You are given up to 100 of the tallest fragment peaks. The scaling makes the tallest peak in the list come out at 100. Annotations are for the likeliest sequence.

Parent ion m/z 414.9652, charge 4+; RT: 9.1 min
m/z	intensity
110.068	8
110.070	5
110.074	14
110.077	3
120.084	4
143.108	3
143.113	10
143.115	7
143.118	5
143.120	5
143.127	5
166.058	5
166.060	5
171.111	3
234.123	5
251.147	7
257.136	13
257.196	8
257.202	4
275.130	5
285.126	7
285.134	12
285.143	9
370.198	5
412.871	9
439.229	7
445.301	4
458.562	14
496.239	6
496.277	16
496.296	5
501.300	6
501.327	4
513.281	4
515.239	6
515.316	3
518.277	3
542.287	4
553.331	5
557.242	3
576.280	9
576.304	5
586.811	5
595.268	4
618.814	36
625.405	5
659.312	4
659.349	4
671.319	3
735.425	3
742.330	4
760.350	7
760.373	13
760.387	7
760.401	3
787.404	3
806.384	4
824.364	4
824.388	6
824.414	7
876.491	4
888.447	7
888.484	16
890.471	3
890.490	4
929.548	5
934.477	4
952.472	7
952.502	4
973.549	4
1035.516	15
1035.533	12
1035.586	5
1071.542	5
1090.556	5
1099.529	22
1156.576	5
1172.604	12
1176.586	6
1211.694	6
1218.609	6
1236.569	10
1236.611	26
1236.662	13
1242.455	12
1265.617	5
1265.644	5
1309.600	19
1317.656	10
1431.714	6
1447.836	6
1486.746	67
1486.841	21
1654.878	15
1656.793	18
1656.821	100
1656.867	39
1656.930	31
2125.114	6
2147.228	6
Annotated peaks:
y3+: 439.229
y4+: 576.280
y6+: 824.364
y7+: 952.472
y8+: 1099.529
y9+: 1236.611
y9++: 618.814
y9+++: 412.871
y10+++: 458.562
y11+: 1486.746
y11+++: 496.239
b2+: 171.111
b10+: 1218.609
b12+++: 513.281
y6-CH4SO+: 760.373
y6-H2O+: 806.384
y7-H2O+: 934.477
y8-CH4SO+: 1035.533
y9-CH4SO+: 1172.604
y9-CH4SO++: 586.811
b12-H2O++: 760.387
a2+: 143.118
int. IIHH: 501.300
imm H: 110.070
Assignment: GIIHHFKTM[Oxidation]HRYT (prob. 0.99)
Mods: oxidation on M9
Molecular formula: C75H113N23O18S
Error: -2.3 ppm
Bond coverage: 9 of 12
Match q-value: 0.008
Protein: Tumor necrosis factor alpha-induced protein 3 (TNFAIP3, P21580)
Residues: 35-47
Organism: Homo sapiens
Measured neutral mass: 1655.832 Da
Residues whose order the peaks leave open: G1-I2, T8-M9, R11-Y12

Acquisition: The sample originates from Homo sapiens. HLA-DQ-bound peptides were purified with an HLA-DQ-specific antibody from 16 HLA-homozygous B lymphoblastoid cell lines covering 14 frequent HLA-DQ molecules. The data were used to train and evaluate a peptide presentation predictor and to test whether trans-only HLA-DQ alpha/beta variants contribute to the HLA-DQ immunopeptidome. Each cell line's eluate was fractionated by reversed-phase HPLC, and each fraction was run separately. Recorded for this sample: run type: fraction series; strain: IHW09060; material: HLA-homozygous B lymphoblastoid cells; medium: RPMI with 15% fetal bovine serum and sodium pyruvate; extract: HLA-DQ-bound peptides (SPVL3 antibody affinity eluate); fraction: RP-HPLC fraction 18. Digestion protocol: none (no protease). Analysis was carried out on TripleTOF 5600.